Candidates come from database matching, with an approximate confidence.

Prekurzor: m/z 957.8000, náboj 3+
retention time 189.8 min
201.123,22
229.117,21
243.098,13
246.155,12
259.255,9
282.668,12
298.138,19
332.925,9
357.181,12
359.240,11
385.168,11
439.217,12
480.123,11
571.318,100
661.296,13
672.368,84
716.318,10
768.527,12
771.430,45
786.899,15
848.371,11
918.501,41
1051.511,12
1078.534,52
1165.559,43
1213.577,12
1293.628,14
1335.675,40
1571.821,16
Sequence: DLSSPSQYDTGVALTGLSC(+57.02)FVTPDLAR at M+1
Confidence: probable, 90%
Monoisotopic mass: 2869.3804 Da | Intensity explained: 72% | Bond coverage: 10 of 26 | Residues whose order the peaks leave open: D1-L2, S3-T15, G16-L17, P23-D24, A26-R27
Interpreted peaks:
a2+	201.123
b2+	229.117
y2+	246.155
b3-H2O+	298.138
y3+	359.240
b4-H2O+	385.168
y5+	571.318
y6+	672.368
y7+	771.430
y8+	918.501
y9+	1078.534
y10+	1165.559
y12+	1335.675

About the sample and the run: Taxonomy: Homo sapiens. Experimental condition: material: cultured cells; medium: RPMI 1640 with 10% fetal calf serum. Digested with trypsin. The fragments were produced by HCD.